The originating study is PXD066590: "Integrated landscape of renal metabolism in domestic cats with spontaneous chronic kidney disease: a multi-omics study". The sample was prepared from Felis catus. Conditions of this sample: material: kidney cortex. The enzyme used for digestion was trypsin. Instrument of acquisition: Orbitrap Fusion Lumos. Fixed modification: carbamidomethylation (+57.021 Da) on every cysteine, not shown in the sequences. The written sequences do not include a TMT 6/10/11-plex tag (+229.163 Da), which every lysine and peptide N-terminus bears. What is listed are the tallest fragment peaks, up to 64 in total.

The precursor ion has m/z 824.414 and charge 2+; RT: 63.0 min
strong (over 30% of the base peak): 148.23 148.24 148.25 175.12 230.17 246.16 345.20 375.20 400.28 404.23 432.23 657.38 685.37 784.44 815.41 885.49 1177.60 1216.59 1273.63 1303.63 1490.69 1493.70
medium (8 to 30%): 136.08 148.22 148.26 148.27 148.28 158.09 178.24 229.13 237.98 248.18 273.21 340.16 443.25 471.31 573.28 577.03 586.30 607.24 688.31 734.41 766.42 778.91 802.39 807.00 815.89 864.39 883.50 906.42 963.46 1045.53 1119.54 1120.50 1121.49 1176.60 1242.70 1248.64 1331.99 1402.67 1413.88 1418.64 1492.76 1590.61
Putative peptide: DSPGVVTCLDEAR
Match probability: 99%
PTMs: only the fixed ones
Share of listed intensity explained: 56%
Bonds covered: 10 of 12
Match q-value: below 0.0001
Protein: Ubiquitin-like modifier-activating enzyme 1 (UBA1, A0ABI7WAR7)
Location: 241-253
Order not shown by the fragments: C8-D10
Assigned peaks: 345.20 is b1; 375.20 is y3; 1303.63 is y12; 1216.59 is y11; 432.23 is b2; 230.17 is whole tag; 246.16 is y2; 175.12 is y1; 784.44 is b6; 1273.63 is b10; 815.41 is p-H2O++; 685.37 is b5; 404.23 is a2; 657.38 is a5; 885.49 is b7; 1402.67 is b11; 1119.54 is y10; 963.46 is y8; 229.13 is y2-NH3; 586.30 is b4; 815.89 is p-NH3++; 864.39 is y7; 766.42 is b6-H2O; 158.09 is y1-NH3